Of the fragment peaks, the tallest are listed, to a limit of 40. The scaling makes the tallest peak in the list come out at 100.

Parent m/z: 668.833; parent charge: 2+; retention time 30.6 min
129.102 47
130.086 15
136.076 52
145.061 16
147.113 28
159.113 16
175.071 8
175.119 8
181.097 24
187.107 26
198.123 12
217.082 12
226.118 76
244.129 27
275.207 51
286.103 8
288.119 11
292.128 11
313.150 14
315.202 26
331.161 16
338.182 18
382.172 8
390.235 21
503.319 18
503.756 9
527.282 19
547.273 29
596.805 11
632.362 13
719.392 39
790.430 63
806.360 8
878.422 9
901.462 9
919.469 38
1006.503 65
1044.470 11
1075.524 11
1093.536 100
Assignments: y1 at 147.113 | y2 at 275.207 | y3 at 390.235 | y4 at 503.319 | y5 at 632.362 | y6 at 719.392 | y7 at 790.430 | y8 at 919.469 | y9 at 1006.503 | y9++ at 503.756 | y10 at 1093.536 | y10++ at 547.273 | y11++ at 596.805 | b2 at 145.061 | b3 at 244.129 | b4 at 331.161 | y1-H2O at 129.102 | y1-NH3 at 130.086 | y8-H2O at 901.462 | y10-H2O at 1075.524 | b3-H2O at 226.118 | b4-H2O at 313.150 | internal SV-CO at 159.113 | internal SS at 175.071 | internal SV at 187.107 | internal SE at 217.082 | internal SEA at 288.119
Candidates, best first: {"GSVSSEASELDKK": 0.99}
Cleavages seen: 11 of 12
From protein: E3 ubiquitin-protein ligase DTX3L (DTX3L, Q8TDB6)
Neutral mass: 1335.651 Da
Order not fixed by the main ion series: G1-S2

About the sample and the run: The sample was taken from Homo sapiens. Androgen-sensitive VCaP prostate cancer cells were stimulated with the synthetic androgen R1881 and treated with the AR antagonist darolutamide, and profiled by label-free proteomics at two time points. The study compares protein responses with transcript responses to androgen stimulation and AR inhibition. The sample was digested using trypsin. These are HCD spectra acquired on Q Exactive Plus.